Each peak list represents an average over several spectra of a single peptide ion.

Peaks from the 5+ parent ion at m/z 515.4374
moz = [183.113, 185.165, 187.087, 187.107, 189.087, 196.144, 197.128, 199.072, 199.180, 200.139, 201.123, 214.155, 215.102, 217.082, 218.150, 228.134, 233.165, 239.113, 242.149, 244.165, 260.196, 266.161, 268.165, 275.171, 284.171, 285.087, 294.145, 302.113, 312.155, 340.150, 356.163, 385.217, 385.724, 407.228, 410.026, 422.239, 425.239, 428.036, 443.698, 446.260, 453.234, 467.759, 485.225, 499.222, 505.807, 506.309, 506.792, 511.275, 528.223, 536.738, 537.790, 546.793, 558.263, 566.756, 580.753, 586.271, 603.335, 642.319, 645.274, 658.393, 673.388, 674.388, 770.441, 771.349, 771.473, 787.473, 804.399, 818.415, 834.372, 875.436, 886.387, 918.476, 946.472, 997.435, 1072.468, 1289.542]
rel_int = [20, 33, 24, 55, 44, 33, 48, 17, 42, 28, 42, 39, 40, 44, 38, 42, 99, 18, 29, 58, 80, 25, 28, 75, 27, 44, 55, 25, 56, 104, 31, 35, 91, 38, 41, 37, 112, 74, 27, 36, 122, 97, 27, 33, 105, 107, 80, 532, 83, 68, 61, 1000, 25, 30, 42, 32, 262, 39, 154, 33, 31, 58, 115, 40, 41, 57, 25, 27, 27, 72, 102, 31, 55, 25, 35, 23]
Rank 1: TSEELHHYYEIVWDEEQTHK
Certainty: 99%
PTMs: none | Chemical formula: C115H161N29O39
Peak labels: 284.17: y(2); 385.22: y(3); 642.32: y(5); 886.39: y(7); 443.70: y(7)++; 1072.47: y(8); 536.74: y(8)++; 586.27: y(9)++; 189.09: b(2); 834.37: b(7); 997.44: b(8); 499.22: b(8)++; 580.75: b(9)++; 1289.54: b(10); 645.27: b(10)++; 266.16: y(2)-H2O; 528.22: y(8)-NH3++

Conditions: Sample from Escherichia coli. How were the ions fragmented? By HCD.